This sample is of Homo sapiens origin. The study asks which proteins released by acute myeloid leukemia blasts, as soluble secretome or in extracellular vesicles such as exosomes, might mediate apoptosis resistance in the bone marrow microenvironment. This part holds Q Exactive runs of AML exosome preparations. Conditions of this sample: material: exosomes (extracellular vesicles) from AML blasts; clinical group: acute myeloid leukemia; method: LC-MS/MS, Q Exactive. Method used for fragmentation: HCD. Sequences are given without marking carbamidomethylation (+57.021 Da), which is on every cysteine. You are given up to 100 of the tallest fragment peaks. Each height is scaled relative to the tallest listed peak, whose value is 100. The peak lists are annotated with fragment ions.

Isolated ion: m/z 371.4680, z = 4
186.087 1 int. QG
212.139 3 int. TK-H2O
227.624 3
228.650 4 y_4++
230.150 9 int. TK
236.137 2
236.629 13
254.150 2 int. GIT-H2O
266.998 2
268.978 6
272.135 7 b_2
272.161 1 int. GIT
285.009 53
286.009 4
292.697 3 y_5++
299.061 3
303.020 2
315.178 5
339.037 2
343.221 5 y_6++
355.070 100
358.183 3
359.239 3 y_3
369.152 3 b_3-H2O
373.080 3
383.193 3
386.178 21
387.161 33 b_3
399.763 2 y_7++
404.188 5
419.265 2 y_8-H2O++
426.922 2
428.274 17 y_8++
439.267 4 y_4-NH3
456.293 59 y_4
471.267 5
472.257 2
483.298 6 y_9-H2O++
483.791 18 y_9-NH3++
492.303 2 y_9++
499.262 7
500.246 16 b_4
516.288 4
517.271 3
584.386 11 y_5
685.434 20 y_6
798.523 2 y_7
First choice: RDN(deam)IQGITKPAIR
Assignment confidence: about even
Alternatives: RDNIQGITKPAIR selected as M+1 (less likely)
The extra dalton could be deamidation or an isotope peak.
Protein match: Histone H4 (H4C1, P62805)